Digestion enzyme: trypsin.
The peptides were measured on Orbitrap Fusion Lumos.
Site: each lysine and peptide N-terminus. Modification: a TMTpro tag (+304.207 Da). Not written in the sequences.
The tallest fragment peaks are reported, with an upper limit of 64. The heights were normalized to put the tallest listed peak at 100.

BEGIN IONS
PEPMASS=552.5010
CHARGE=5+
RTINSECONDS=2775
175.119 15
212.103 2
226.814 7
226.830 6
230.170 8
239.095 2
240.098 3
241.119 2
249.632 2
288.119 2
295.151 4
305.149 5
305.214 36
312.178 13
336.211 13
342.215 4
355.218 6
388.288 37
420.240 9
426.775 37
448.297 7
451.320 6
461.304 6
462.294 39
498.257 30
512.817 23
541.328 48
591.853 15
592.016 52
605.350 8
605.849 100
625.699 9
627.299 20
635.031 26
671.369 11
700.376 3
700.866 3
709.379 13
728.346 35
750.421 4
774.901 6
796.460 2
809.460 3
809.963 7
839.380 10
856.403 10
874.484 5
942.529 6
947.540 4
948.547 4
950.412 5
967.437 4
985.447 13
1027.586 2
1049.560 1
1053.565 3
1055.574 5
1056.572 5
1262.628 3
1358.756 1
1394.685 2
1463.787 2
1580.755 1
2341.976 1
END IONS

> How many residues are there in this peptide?
Its length is 15 residues.

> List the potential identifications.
{"DKATGEMKEQTEWHR": 0.99}

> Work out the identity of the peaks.
175.119 [y(1)], 241.119 [y(3)-NH3 2+], 249.632 [y(3) 2+], 288.119 [int(TGE)], 295.151 [y(2)-NH3], 305.149 [y(4)-H2O 2+], 305.214 [cleaved tag], 312.178 [y(2)], 420.240 [b(1)], 426.775 [b(2) 2+], 462.294 [b(3) 2+], 498.257 [y(3)], 512.817 [b(4) 2+], 541.328 [b(5) 2+], 592.016 [b(8) 3+], 605.849 [b(6) 2+], 627.299 [y(4)], 635.031 [b(9) 3+], 671.369 [b(7) 2+], 700.376 [y(8)-H2O 2+], 700.866 [y(8)-NH3 2+], 709.379 [y(8) 2+], 728.346 [y(5)], 774.901 [y(9) 2+], 839.380 [y(6)-NH3], 856.403 [y(6)], 967.437 [y(7)-H2O], 985.447 [y(7)]

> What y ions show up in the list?
y1, y2, y3, y4, y5, y6, y7, y8 and y9.